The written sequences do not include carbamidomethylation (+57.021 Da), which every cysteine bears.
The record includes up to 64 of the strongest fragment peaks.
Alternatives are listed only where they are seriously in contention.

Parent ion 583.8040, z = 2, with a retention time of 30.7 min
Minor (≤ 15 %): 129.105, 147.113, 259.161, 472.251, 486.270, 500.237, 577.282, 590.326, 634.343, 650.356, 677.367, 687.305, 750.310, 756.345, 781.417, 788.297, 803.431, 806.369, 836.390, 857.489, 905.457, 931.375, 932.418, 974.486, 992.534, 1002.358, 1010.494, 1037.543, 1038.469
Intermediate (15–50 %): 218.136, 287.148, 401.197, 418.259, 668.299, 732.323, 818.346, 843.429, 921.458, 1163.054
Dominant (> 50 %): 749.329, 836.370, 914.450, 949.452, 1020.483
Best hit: RFCLGDSLAK
P(correct): 99%
Runners-up: none close
Chemical formula: C50H83N15O15S
Calculated monoisotopic mass: 1165.5914 Da
Precursor error: +1.8 ppm
Backbone bonds with an ion: 6 of 9
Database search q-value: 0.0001
Source protein: Cytochrome P450 2A12 (Cyp2a12, P56593)
Location: 435-444
Taxon: Mus musculus
Measured neutral mass: 1165.593 Da
Stretches of unproven order: F2-L4, G5-D6
Matched peaks: 147.113 y1 | 418.259 y4 | 590.326 y6 | 1010.494 y9 | 577.282 b4 | 749.329 b6 | 836.370 b7 | 949.452 b8 | 1020.483 b9 | 287.148 b2-NH3 | 732.323 b6-NH3 | 818.346 b7-H2O | 932.418 b8-NH3 | 921.458 a8

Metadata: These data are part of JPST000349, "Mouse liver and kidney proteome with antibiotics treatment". Sample species: Mus musculus. The enzyme used for digestion was trypsin. MS used: TripleTOF 5600.